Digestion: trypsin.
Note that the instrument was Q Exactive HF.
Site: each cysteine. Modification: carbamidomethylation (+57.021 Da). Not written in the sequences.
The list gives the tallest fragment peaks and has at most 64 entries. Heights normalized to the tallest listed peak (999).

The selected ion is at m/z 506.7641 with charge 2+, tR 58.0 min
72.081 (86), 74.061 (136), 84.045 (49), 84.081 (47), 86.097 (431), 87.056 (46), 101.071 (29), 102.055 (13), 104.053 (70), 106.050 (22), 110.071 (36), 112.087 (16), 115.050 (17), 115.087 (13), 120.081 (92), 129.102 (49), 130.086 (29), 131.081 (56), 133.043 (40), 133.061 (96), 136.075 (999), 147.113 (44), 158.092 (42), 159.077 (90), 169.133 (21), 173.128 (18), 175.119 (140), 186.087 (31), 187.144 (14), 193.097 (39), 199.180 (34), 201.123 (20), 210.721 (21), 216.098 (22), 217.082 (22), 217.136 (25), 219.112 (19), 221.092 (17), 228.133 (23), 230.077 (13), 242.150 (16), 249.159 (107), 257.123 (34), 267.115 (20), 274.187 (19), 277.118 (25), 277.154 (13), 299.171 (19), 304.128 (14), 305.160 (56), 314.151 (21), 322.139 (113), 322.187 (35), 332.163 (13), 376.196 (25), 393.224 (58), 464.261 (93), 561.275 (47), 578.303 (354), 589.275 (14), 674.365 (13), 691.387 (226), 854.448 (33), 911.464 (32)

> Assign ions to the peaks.
74.061 [a1], 86.097 [Imm-L/I], 87.056 [Imm-N], 112.087 [Imm-R-NH3], 120.081 [Imm-F], 131.081 [a2], 136.075 [Imm-Y], 158.092 [y1-NH3], 159.077 [b2], 175.119 [y1], 186.087 [NA internal], 193.097 [GY-CO internal], 219.112 [AF internal], 221.092 [GY internal], 228.133 [IN internal], 249.159 [YI-CO internal], 257.123 [NAA internal], 277.154 [YI internal], 299.171 [INA internal], 304.128 [b3-H2O], 305.160 [y2-NH3], 322.139 [b3], 322.187 [y2], 376.196 [y3-NH3], 393.224 [y3], 464.261 [y4], 561.275 [y5-NH3], 578.303 [y5], 674.365 [y6-NH3], 691.387 [y6], 854.448 [y7], 911.464 [y8]

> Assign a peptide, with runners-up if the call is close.
TGYINAAFR, 0.99

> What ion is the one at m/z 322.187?
That peak, m/z 322.187, is y2: the last 2 residues (FR), charge 1+.

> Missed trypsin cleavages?
The peptide contains none.

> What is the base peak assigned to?
The peak at m/z 136.075 is the ion Imm-Y, which here means the immonium ion of tyrosine.

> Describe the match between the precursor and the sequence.
m/z calculated: 506.7642. Resulting error: -0.1 ppm.